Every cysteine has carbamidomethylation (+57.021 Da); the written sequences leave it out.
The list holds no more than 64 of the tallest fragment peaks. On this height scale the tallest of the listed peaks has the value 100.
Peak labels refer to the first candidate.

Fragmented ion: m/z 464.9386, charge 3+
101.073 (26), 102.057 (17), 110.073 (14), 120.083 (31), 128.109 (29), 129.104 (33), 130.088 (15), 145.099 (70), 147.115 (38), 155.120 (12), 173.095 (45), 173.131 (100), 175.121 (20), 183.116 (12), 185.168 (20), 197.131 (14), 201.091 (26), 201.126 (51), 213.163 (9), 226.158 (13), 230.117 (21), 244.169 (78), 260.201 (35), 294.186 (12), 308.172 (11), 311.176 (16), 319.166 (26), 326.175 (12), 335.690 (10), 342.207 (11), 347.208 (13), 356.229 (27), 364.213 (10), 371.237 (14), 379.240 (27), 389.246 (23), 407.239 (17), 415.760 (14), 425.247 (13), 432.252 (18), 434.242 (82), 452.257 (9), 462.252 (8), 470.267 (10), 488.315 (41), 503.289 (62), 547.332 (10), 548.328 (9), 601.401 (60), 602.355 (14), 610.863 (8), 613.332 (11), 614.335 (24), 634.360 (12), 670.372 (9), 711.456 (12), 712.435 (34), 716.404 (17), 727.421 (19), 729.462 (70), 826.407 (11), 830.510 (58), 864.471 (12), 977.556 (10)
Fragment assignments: 147.115: y1 +K; 244.169: y2 +P; 610.863: y12 2+; 173.095: b2 +TA; 129.104: y1-H2O; 130.088: y1-NH3; 226.158: y2-H2O; 602.355: y12-NH3 2+; 145.099: a2; 110.073: imm(H)
ID: TADTVGAHGIIIPK
Confidence: fairly high, 90%
Molecular formula: C62H105N17O19; Monoisotopic mass: 1391.7773 Da; Backbone bonds with an ion: 3 of 13; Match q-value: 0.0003; Species: Brochothrix thermosphacta; Observed mass: 1391.794 Da
Likely co-fragmented peptide: GLHTAFESISTAR, 3+, precursor 463.92. Ions: 175.121: y1; 347.208: y3; 434.242: y4; 547.332: y5; 634.360: y6

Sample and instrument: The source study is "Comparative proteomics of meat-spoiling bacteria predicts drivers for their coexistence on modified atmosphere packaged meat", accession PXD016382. Recorded for this sample: material: bacterial cells; medium: meat simulation medium; time: exponential growth phase. Enzymatic digestion was performed using trypsin. Instrument used: Q Exactive HF-X. Fragmentation used: HCD.